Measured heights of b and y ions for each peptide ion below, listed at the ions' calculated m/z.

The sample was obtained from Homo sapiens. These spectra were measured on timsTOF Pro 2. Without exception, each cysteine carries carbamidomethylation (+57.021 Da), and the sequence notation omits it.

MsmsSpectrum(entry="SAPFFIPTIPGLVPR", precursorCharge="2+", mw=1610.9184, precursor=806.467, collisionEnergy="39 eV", peakList=[
    (403.20,41,"b4"),
    (541.35,27,"y5"),
    (550.27,34,"b5"),
    (638.40,36,"y6"),
    (663.35,26,"b6"),
    (751.48,22,"y7"),
    (760.40,17,"b7"),
    (852.53,25,"y8"),
    (861.45,23,"b8"),
    (949.58,100,"y9"),
    (974.53,11,"b9"),
    (1062.67,25,"y10"),
    (1209.74,37,"y11"),
    (1356.80,14,"y12"),
    (1453.86,14,"y13")
])

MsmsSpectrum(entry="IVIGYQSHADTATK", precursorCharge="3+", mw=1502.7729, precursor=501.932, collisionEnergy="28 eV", peakList=[
    (415.70,27,"y8++"),
    (561.26,57,"y10++"),
    (589.78,100,"y11++"),
    (646.32,84,"y12++"),
    (743.37,66,"y7"),
    (830.40,47,"y8"),
    (958.46,38,"y9"),
    (1121.52,20,"y10"),
    (1178.54,16,"y11")
])

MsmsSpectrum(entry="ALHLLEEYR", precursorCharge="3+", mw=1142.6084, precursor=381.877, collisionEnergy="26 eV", peakList=[
    (234.12,64,"y3++"),
    (322.19,100,"b3"),
    (338.18,79,"y2"),
    (435.27,52,"b4"),
    (467.22,51,"y3"),
    (480.25,66,"y7++"),
    (548.36,42,"b5"),
    (596.27,69,"y4"),
    (709.35,57,"y5"),
    (822.44,12,"y6")
])